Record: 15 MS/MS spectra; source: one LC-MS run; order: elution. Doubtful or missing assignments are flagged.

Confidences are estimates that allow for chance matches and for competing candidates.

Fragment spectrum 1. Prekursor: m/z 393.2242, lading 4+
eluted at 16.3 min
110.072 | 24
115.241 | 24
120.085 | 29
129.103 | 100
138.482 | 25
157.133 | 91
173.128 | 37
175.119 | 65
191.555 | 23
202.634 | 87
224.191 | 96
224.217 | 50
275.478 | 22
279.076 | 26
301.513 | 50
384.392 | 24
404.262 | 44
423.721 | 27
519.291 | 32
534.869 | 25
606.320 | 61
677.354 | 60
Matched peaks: H immonium 110.072; a2 157.133; y1 175.119; y3^2+ 202.634; y3 404.262; y4 519.291; y5 606.320; y6 677.354
First choice: ALKAHTVATASDTKR (probable, 90%)
Molecular formula: C66H116N22O22
From protein: SprT-like domain-containing protein (OGH68_26530, A0ABY6ICD3)
Order taken from the database: A1-T9, T13-K14

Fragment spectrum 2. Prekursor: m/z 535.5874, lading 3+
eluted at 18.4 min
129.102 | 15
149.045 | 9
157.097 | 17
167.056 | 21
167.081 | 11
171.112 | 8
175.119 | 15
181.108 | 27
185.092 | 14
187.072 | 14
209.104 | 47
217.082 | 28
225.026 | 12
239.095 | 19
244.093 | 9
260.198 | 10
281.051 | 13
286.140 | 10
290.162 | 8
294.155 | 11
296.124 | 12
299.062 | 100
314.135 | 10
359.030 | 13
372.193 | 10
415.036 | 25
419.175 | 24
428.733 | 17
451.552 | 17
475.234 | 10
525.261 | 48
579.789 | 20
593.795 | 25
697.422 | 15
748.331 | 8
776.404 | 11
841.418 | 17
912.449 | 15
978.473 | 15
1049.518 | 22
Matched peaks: a2 181.108; b2 209.104; y2-H2O 217.082; int. AVD 286.140; b3-H2O 290.162; int. PSE-H2O 296.124; int. PSE 314.135; y4 419.175; b10^2+ 525.261; b11^2+ 593.795; b10 1049.518
First choice: HAVDQLRGGDHPSES (uncertain, 60%)

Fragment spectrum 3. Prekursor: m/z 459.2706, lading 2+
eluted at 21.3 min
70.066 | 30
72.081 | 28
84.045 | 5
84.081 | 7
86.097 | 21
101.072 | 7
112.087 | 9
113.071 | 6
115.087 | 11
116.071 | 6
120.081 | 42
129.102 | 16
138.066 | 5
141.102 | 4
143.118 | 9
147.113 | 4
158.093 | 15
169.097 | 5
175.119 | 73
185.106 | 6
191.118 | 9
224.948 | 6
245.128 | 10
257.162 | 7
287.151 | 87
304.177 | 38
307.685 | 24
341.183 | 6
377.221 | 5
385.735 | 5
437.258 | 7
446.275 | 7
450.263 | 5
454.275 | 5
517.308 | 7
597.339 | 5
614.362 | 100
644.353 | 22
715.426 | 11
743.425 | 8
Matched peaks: P immonium 70.066; V immonium 72.081; R-NH3 immonium 112.087; F immonium 120.081; int. PA-CO 141.102; y1-NH3 158.093; int. PA 169.097; y1 175.119; y2-NH3 257.162; b2-NH3 287.151; b2 304.177; y6^2+ 307.685; int. PATA 341.183; y7-NH3^2+ 377.221; y7^2+ 385.735; y4 446.275; p-H2O^2+ 450.263; y5 517.308; y6-NH3 597.339; y6 614.362; b6 644.353; a7 715.426; b7 743.425
First choice: FRPATAVR (secure, 99%)
Molecular formula: C41H68N14O10
Order taken from the database: T5-A6

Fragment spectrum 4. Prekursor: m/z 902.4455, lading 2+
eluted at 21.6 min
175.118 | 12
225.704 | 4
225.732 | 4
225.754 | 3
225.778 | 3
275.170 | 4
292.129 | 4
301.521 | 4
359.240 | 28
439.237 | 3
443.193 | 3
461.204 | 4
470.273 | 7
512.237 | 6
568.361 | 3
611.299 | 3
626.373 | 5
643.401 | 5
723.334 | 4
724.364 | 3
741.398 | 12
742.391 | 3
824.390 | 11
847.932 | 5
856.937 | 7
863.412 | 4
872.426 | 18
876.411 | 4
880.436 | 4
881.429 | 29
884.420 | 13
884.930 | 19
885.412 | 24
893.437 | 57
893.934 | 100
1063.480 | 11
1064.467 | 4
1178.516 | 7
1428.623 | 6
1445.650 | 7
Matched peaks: y1 175.118; y3 359.240; b4 470.273; b5 626.373; b12^2+ 723.334; b6-NH3 724.364; b6 741.398; p-H2O^2+ 893.437; p-NH3^2+ 893.934; y9 1063.480; y10 1178.516; b12-NH3 1428.623; b12 1445.650
First choice: LRAERDETAC(cam)QDALR (probable, 90%)
Molecular formula: C71H122N26O27S
Order taken from the database: L1-E4, E7-D12, A13-L14

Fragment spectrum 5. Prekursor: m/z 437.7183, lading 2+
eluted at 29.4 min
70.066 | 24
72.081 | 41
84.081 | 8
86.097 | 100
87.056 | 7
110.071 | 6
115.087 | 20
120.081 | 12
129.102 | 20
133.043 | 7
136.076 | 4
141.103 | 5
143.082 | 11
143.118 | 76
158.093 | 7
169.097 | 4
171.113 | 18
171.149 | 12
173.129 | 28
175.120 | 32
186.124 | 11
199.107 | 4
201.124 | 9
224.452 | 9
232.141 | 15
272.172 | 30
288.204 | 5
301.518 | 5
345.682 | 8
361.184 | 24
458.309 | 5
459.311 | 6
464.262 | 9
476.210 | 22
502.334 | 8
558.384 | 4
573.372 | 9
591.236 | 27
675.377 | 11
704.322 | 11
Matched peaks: L/I immonium 86.097; a2 143.118; y1-NH3 158.093; b2 171.113; y1 175.120; y2 232.141; y3 361.184; y4 476.210; y5 591.236; y6 704.322
First choice: GLLDDEGR (secure, 99%)
Molecular formula: C35H59N11O15
Order taken from the database: G1-L2

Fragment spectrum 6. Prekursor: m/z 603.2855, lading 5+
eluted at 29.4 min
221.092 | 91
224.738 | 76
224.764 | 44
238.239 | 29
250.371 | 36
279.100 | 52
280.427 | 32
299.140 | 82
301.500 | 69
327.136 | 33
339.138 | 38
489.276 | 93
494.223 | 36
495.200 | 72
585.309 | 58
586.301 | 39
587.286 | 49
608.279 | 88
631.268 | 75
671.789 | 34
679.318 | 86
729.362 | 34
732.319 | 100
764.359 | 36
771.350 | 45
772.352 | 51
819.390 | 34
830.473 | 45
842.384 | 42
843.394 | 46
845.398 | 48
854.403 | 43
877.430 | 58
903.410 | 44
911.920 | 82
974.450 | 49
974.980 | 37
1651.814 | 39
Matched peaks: b2 221.092; int. SGHG 339.138; y16^3+ 608.279; y6 631.268; y7 732.319; y8 845.398; y15-H2O^2+ 854.403; y16-NH3^2+ 903.410; y16^2+ 911.920; y9 974.450
First choice: GYYGGDHQIAKPTTEEYKEITSGHGHH (uncertain, 60%)

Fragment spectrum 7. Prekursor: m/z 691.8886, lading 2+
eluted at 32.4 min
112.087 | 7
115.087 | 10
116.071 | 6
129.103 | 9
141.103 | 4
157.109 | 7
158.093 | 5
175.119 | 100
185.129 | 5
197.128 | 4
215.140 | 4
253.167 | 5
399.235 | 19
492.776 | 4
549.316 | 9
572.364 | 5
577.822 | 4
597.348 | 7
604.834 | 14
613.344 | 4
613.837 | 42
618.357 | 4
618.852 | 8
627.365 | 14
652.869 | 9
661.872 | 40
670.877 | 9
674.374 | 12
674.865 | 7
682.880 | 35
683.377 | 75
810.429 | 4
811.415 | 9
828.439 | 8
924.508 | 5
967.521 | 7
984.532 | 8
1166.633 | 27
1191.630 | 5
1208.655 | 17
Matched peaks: R-NH3 immonium 112.087; y1-H2O 157.109; y1-NH3 158.093; y1 175.119; a2 215.140; b3 399.235; y8^2+ 492.776; y5 572.364; b10^2+ 604.834; y10-H2O^2+ 618.357; y10-NH3^2+ 618.852; y10^2+ 627.365; p-H2O^2+ 682.880; p-NH3^2+ 683.377; b6 811.415; y8-NH3 967.521; y8 984.532; b10-NH3 1191.630; b10 1208.655
First choice: ELRPWEAGIRR (probable, 90%)
Molecular formula: C61H99N21O16
Order taken from the database: L2-R3, P4-E6, A7-R10

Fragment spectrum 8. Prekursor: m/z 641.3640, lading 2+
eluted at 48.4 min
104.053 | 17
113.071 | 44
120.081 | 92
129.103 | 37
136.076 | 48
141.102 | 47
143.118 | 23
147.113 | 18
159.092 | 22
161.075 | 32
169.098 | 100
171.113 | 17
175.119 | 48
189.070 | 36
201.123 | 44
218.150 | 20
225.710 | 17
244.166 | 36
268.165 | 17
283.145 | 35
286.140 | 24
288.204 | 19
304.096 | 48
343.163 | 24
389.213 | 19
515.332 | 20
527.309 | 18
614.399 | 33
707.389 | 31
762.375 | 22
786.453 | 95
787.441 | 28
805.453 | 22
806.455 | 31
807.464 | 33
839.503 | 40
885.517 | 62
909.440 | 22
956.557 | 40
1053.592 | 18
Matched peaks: y1 175.119; a2 201.123; int. PAV 268.165; int. DVA 286.140; int. AVGD 343.163; y5 515.332; y11^2+ 527.309; y6 614.399; y8 786.453; y9 885.517; y10 956.557; y11 1053.592
First choice: DLPAVGDVAVVAR (secure, 99%)
Molecular formula: C56H96N16O18
Order taken from the database: D1-L2, G6-D7, A9-A12

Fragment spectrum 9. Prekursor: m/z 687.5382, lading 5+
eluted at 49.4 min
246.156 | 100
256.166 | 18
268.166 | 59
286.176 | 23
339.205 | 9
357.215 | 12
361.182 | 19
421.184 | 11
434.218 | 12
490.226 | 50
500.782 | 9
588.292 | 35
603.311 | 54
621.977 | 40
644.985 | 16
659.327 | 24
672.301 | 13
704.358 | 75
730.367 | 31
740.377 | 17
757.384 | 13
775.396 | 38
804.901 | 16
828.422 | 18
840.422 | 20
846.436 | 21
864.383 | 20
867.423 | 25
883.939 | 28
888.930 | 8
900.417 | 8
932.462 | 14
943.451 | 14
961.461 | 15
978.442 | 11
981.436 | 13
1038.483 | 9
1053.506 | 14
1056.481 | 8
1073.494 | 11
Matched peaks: y2 246.156; int. ALA 256.166; b3-H2O 268.166; b3 286.176; int. TALA 357.215; y3 361.182; int. PEGH 421.184; y4 490.226; y5 603.311; y6 704.358; y7-H2O 757.384; y7 775.396; y8-H2O 828.422; y8 846.436; y9-H2O 943.451; y9 961.461
First choice: LTALAYPEGHPYHHTPIGSMADLDAATLEDAR (probable, 90%)
Molecular formula: C151H229N41O49S
Order taken from the database: L1-A3, L4-L23, A31-R32

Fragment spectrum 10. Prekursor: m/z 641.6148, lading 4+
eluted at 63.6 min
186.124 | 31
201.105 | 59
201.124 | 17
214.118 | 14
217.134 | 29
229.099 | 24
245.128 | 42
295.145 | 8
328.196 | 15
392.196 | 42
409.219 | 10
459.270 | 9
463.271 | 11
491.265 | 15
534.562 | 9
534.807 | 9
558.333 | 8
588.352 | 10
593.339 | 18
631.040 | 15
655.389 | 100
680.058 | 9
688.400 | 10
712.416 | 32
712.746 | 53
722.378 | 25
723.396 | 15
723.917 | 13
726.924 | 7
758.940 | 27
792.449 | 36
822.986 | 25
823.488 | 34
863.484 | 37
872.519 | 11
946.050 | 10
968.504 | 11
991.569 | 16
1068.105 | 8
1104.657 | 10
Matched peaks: int. VN-CO 186.124; int. PM-CO 201.105; b2 201.124; int. VN 214.118; int. PF-CO 217.134; int. PM 229.099; int. PF 245.128; int. FF 295.145; y6^2+ 328.196; int. PFF 392.196; y4 459.270; int. PFFV 491.265; y5 558.333; y11^2+ 588.352; y18^3+ 631.040; y6 655.389; y19^3+ 680.058; y20^3+ 712.416; y20^3+ isotope 712.746; y15^2+ 758.940; y7 792.449; y16^2+ 822.986; y16^2+ isotope 823.488; y8 863.484; y17^2+ 872.519; y18^2+ 946.050; y9 991.569; y20^2+ 1068.105; y10 1104.657
First choice: LSPMPFFVKAAAQALKAHPVVNAR (secure, 99%)
Molecular formula: C119H191N33O28S
From protein: Dihydrolipoamide acetyltransferase component of pyruvate dehydrogenase complex (sucB, A0ABY6I6W8)
Order taken from the database: L1-S2, P3-M4, A10-Q13, V21-R24

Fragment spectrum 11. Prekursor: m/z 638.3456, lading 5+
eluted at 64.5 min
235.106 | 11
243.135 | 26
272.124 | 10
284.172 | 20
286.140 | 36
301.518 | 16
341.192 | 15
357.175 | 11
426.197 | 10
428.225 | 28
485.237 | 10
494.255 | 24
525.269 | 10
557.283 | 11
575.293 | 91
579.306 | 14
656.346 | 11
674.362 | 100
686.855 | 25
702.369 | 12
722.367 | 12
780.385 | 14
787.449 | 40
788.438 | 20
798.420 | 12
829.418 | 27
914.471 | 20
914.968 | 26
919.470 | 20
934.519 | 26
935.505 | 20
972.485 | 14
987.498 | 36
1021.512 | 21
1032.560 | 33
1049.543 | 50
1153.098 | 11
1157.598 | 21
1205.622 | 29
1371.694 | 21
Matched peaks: int. FS 235.106; int. GVD 272.124; y2 284.172; int. VDA 286.140; y3 341.192; int. VDAA 357.175; y4 428.225; y9^2+ 525.269; y5-H2O 557.283; y5 575.293; y6-H2O 656.346; y6 674.362; int. PHRPVD 702.369; y7 787.449; y8 934.519; b18^2+ 935.505; y9 1049.543; y21^2+ 1153.098; y11 1205.622
First choice: VLVDAAQSVPHRPVDVADLGVDFLVFSGHK (probable, 90%)
Molecular formula: C145H227N39O42
Order taken from the database: V1-V9, P10-D18, G20-V21, H29-K30

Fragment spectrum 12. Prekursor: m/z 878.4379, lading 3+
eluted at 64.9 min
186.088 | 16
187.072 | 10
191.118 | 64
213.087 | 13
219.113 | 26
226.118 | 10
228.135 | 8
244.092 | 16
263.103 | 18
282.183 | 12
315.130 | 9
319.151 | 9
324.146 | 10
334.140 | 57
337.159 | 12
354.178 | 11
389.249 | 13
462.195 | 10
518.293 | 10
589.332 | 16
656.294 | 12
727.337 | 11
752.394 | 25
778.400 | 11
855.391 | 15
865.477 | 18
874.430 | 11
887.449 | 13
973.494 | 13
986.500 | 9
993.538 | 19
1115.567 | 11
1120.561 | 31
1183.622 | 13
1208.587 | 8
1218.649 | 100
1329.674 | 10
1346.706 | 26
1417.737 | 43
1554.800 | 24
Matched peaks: int. DA 187.072; a2 191.118; b2 219.113; int. QP 226.118; int. AGV 228.135; int. DAG 244.092; int. FD 263.103; int. WH 324.146; b3 334.140; int. HAQ 337.159; y3 389.249; b5 462.195; y4 518.293; y5 589.332; y6 752.394; y7 865.477; y8 993.538; y10 1218.649; y11-NH3 1329.674; y11 1346.706; y12 1417.737; y13 1554.800
First choice: AFDAGVANFWHAQPQQLYAELTR (secure, 99%)
Molecular formula: C121H173N33O34
Order taken from the database: A1-F2, A4-G5, V6-W10, P14-Q15, L21-R23
Likely interfering peptide: ANAPAIVFVDEIDAVGR (2+, m/z 878.97): b2 186.088; b4 354.178; y8 874.430; y9 973.494; y10 1120.561

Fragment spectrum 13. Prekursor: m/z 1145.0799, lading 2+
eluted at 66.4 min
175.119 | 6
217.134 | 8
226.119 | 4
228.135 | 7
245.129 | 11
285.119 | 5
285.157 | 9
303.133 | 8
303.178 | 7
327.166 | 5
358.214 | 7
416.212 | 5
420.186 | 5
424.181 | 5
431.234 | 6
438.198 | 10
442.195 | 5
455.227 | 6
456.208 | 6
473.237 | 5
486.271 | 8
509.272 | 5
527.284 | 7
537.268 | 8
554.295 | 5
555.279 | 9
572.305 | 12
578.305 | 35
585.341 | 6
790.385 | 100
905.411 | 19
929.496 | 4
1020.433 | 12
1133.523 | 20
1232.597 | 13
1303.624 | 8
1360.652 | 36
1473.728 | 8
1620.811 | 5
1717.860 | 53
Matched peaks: y1 175.119; int. PF-CO 217.134; b3-H2O 226.119; int. NL 228.135; int. PF 245.129; int. STN-H2O 285.119; int. STN 303.133; y3 303.178; b4-H2O 327.166; int. LPF 358.214; int. STNL 416.212; y4 431.234; b5-NH3 442.195; int. PFLGA 486.271; b6-H2O 554.295; b6-NH3 555.279; b6 572.305; y5 578.305; int. PFLGAV 585.341; y7 790.385; y8 905.411; y9 1020.433; y10 1133.523; y11 1232.597; y12 1303.624; y13 1360.652; y14 1473.728; y15 1620.811; y16 1717.860
First choice: GVSTNLPFLGAVLDDPDFQAGR (secure, 99%)
Molecular formula: C102H157N27O33
Order taken from the database: G1-L6, P16-D17, A20-G21

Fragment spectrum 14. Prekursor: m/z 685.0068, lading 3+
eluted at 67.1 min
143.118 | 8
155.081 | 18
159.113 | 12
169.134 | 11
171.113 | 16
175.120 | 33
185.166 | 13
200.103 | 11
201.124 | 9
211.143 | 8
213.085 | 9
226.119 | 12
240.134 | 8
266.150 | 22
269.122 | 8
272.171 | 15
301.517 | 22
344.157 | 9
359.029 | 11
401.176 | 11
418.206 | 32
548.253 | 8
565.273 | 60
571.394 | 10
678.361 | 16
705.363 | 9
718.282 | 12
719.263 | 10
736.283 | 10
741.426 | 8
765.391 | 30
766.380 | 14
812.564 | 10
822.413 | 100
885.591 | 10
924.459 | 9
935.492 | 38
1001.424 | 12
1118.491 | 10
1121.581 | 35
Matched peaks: int. IG-CO 143.118; int. IG 171.113; y1 175.120; b3 200.103; int. SL 201.124; b5 344.157; y4-NH3 401.176; y4 418.206; y5-NH3 548.253; y5 565.273; y6 678.361; b8-H2O 718.282; b8-NH3 719.263; b8 736.283; y7 765.391; y8 822.413; y9 935.492; b11-H2O 1001.424; y11 1121.581
First choice: GAAGSDYNPVSVIGSLFGGER (secure, 99%)
Molecular formula: C89H137N25O31
From protein: Peptidoglycan binding domain-containing protein (OGH68_23955, A0ABY6IB36)
Order taken from the database: G1-A3, G4-S5, D6-N8, P9-V10, S11-V12, G18-E20

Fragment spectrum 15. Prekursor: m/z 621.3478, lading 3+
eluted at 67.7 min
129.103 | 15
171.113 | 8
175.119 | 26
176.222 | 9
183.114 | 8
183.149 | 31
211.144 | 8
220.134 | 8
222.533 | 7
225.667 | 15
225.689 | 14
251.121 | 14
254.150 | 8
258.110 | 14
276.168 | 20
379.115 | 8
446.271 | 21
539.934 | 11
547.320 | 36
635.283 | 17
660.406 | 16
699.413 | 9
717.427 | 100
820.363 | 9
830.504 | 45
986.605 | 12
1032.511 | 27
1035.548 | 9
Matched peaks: int. AV 171.113; y1 175.119; a2 251.121; int. DAA 258.110; y4 446.271; y5 547.320; b6 635.283; y6 660.406; y7-H2O 699.413; y7 717.427; y8 830.504; y10 986.605; b11 1032.511
First choice: MFDAAVIGAGVIGLTSALR (probable, 90%)
Molecular formula: C83H140N22O24S
Order taken from the database: M1-V6, I7-A9, G10-V11, S16-L18

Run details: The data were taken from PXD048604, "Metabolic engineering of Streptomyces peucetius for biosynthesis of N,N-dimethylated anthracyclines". The analysed material came from Streptomyces peucetius subsp. caesius. Protease used: trypsin. Fragmentation by HCD; spectra measured on Q Exactive HF.